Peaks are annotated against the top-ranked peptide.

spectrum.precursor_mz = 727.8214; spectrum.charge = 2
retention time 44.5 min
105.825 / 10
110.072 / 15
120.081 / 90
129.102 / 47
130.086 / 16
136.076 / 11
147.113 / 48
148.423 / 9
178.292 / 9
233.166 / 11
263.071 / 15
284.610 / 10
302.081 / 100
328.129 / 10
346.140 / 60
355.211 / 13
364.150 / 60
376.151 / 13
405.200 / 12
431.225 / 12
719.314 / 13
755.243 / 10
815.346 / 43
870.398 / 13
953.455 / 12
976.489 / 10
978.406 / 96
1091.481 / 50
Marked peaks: 147.113 y1+ +K | 355.211 y3+ +HA | 815.346 y7+ | 978.406 y8+ +Y | 1091.481 y9+ +I | 364.150 b3+ +ESF | 129.102 y1-H2O+ | 130.086 y1-NH3+ | 346.140 b3-H2O+ | 719.314 precursor-NH3++ | 110.072 Imm-H | 120.081 Imm-F | 136.076 Imm-Y
Candidate sequences: {"ESFIYC(+57.02)NADHAK": "90%"}
Mods: carbamidomethylation on C6; Chemical formula: C63H91N17O21S; Monoisotopic mass: 1453.6296 Da; Error: -0.9 ppm; Bond coverage: 5 of 11; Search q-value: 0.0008

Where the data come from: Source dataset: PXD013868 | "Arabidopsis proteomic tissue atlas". The material is from Arabidopsis thaliana. Sample details: strain: Columbia-0; genotype: wild type. Digest: trypsin. Spectra were recorded on Q Exactive HF using HCD fragmentation.